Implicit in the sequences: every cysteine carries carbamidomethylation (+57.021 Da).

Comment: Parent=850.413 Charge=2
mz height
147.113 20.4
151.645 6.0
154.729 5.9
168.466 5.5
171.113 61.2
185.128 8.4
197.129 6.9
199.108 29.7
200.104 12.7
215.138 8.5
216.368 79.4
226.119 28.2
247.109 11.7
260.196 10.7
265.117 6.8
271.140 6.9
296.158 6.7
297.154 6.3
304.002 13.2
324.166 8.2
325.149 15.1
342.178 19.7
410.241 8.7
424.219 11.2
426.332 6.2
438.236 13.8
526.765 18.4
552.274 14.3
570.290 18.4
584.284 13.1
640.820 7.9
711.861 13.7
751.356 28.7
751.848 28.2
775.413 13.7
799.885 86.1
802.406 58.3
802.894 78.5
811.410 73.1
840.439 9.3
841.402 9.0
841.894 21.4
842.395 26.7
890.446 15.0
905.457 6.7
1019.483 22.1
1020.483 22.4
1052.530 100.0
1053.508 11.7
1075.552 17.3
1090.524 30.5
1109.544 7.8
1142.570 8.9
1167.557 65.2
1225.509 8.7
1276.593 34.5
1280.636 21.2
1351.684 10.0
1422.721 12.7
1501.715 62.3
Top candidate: TPPQWAEDQNCLLK
Conf.: very high, 99%
PTMs: only the fixed ones
Formula: C74H114N20O24S
Explained intensity: 37%
Bonds covered: 10 of 13
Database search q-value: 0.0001
Protein's organism: Bos taurus
Ion assignments:
147.113 y1
171.113 a2
199.108 b2
260.196 y2
296.158 b3
424.219 b4
751.356 y12 2+
775.413 y6
799.885 y13 2+
841.402 prec-H2O 2+
841.894 prec-NH3 2+
842.395 prec-NH3 2+ iso1
890.446 y7
1019.483 y8
1020.483 y8 iso1
1090.524 y9
1276.593 y10
1501.715 y12

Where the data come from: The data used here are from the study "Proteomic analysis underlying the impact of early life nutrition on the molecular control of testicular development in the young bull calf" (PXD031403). The specimen is from Bos taurus. Sample details: material: testes parenchyma. The protein sample was treated with trypsin for digestion. Fragmentation was carried out by HCD, with Q Exactive as the instrument.